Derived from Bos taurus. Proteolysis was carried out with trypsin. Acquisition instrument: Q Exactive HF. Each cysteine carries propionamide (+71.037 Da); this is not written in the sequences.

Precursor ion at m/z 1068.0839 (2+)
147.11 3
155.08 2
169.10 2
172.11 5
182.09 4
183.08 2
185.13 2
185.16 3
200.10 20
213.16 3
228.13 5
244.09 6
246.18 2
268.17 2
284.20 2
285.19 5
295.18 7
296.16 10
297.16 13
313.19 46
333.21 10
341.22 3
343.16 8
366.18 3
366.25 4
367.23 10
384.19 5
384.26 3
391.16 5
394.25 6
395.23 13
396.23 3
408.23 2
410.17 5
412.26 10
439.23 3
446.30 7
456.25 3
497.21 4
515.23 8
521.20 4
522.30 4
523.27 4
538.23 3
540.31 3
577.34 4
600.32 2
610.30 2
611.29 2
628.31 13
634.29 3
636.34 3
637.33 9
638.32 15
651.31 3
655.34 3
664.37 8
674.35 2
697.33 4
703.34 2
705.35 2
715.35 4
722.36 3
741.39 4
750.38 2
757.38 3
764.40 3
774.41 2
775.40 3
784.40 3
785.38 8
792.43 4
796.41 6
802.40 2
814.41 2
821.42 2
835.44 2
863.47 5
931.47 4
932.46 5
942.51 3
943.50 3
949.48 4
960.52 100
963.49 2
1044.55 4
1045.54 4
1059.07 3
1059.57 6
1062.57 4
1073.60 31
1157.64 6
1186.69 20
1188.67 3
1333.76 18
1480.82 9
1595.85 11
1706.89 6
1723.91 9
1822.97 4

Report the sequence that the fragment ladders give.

The precursor ion (m/z 1068.0839, charge 2+) has a neutral mass of 2134.153 Da.

y series, read from the C-terminus, starting from water plus a proton (19.018):
y1 147.11: +128.09 = K
y2 246.18: +99.07 = V
y3 333.21: +87.03 = S
y4 446.30: +113.09 = L/I
y6 664.37: +218.07 = maybe A + M(+15.99), or M + S; order not shown
y7 792.43: +128.06 = Q
y8 863.47: +71.04 = A
y9 960.52: +97.05 = P
y10 1073.60: +113.08 = L/I
y11 1186.69: +113.09 = L/I
y12 1333.76: +147.07 = F
y13 1480.82: +147.06 = F
y14 1595.85: +115.03 = D
y15 1723.91: +128.06 = Q
y16 1822.97: +99.06 = V
The whole peptide (MH+) lies 312.19 above the last y ion, matching perhaps R + R

Here is the b series, read from the N-terminus and starting from a proton (1.007):
b2 200.10: +199.09 = maybe A + Q; order not shown
b3 313.19: +113.09 = L/I
b4 412.26: +99.07 = V
b5 540.31: +128.05 = Q
b6 655.34: +115.03 = D
b7 802.40: +147.06 = F
b8 949.48: +147.08 = F
b9 1062.57: +113.09 = L/I

What the steps support is {199.09}LVQDFFLLPAQ{218.07}LSVK; they leave the rest open. L stands for leucine or isoleucine, which have the same mass.

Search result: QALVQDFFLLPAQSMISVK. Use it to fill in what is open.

- QA: calculated 199.096, observed 199.09
- SM: calculated 218.073, observed 218.07
Calculated mass 2134.150 Da; observed 2134.153 Da.

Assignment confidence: 0.99
Matched peaks:
960.52  y9
313.19  b3
1073.60  y10
1186.69  y11
200.10  b2
1333.76  y12
638.32  b6-NH3
628.31  PAQSMI internal
297.16  PAQ internal
395.23  b4-NH3
1595.85  y14
296.16  b3-NH3
333.21  y3
412.26  b4
1723.91  y15
1480.82  y13
637.33  b6-H2O
664.37  y6
785.38  b7-NH3
343.16  VQD internal
515.23  PAQSM internal
295.18  b3-H2O
446.30  y4
1706.89  y15-NH3
1059.57  p-NH3++
394.25  b4-H2O
244.09  QD internal
1157.64  b10-H2O
932.46  b8-NH3
863.47  y8
391.16  QDF internal
410.17  DFF internal
172.11  a2
285.19  a3
384.19  PAQS internal
228.13  VQ internal
792.43  y7
949.48  b8
1822.97  y16
182.09  b2-H2O
1062.57  b9
522.30  b5-H2O
1044.55  b9-H2O
1045.54  b9-NH3
931.47  b8-H2O
384.26  a4
147.11  y1
655.34  b6
538.23  QDFF internal
341.22  LVQ internal
456.25  LVQD internal
784.40  b7-H2O
185.16  LV-CO internal
775.40  y7-NH3
540.31  b5
942.51  y9-H2O
213.16  LV internal
943.50  y9-NH3
185.13  AL internal
169.10  PA internal
802.40  b7
246.18  y2
284.20  ALV internal
774.41  y7-H2O
183.08  b2-NH3
408.23  FFL internal